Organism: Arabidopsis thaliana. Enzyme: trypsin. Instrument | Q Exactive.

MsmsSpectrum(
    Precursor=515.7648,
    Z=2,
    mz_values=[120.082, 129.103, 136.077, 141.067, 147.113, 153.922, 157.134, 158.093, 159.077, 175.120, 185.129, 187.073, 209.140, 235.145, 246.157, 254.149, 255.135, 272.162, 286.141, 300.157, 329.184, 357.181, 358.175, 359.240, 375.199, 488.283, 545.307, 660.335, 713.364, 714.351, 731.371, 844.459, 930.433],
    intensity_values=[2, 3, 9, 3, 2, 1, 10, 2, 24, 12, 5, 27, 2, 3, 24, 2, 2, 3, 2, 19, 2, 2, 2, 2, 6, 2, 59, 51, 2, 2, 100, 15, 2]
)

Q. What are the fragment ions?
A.
ion	m/z
y1	175.120
y2	246.157
y3	375.199
y4	488.283
y5	545.307
y6	660.335
y7	731.371
y8	844.459
b2	187.073
b3	300.157
y1-NH3	158.093
y3-NH3	358.175
y7-H2O	713.364
y7-NH3	714.351
y7-H2O 2+	357.181
a2	159.077
a3	272.162
int. AI-CO	157.134
int. AI	185.129
int. DGI	286.141

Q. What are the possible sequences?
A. DAIADGIEAR (prob. 99%)